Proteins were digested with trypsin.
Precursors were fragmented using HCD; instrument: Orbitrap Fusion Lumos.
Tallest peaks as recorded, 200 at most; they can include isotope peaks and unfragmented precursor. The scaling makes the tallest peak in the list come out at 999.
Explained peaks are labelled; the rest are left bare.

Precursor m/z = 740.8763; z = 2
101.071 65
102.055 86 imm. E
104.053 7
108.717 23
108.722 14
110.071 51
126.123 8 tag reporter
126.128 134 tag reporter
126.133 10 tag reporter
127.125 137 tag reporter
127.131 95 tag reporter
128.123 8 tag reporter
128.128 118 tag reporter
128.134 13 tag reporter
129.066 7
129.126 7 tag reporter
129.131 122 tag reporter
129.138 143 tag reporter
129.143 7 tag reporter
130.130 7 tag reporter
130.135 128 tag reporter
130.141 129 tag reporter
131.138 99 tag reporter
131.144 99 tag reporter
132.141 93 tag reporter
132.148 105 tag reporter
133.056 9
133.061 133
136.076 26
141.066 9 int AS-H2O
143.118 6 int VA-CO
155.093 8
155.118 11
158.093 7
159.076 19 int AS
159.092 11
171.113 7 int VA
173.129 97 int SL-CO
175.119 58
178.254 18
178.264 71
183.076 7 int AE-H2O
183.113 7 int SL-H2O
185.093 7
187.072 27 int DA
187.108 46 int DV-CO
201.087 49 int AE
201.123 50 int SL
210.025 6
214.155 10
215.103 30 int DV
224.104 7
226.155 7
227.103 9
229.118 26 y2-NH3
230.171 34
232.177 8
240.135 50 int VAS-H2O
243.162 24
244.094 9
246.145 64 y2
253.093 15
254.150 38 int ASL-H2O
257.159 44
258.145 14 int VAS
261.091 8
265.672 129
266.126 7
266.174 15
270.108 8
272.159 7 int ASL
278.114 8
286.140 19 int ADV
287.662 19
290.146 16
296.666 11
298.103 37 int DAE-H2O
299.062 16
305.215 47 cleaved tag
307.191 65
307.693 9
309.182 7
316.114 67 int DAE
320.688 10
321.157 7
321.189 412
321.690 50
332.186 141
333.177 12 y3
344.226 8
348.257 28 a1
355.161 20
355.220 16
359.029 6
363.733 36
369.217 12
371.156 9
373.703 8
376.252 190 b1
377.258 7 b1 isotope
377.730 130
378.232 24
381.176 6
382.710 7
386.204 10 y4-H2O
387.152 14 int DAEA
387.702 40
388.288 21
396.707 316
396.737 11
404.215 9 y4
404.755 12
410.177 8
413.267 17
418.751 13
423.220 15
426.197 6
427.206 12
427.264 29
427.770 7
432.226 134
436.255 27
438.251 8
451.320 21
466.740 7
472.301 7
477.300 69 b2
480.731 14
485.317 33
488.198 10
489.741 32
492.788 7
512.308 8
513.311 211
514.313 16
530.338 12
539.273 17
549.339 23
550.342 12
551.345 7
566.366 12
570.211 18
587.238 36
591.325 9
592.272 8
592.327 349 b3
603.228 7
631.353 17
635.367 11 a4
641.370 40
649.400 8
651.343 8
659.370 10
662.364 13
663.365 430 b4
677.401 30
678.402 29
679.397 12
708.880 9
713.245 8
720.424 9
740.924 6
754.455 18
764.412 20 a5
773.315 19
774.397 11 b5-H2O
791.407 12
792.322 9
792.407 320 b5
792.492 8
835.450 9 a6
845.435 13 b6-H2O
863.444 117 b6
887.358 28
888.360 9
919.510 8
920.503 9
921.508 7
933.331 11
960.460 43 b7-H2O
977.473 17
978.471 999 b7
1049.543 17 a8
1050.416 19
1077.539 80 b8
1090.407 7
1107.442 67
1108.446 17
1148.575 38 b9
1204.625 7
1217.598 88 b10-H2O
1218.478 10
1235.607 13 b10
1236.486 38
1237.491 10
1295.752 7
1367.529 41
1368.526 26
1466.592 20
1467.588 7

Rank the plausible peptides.
(tmtpro)-ATDAEADVASLN
Reliability: 0.99

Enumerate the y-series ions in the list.
y2, y3 and y4.

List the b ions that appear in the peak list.
b1, b2, b3, b4, b5, b6, b7, b8, b9 and b10.

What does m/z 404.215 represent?
That peak, m/z 404.215, is y4: the last 4 residues (ASLN), charge 1+.

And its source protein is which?
Tropomyosin beta chain (Tpm2, P58774), residues 78 to 89 (other genes whose proteins hold it: 1).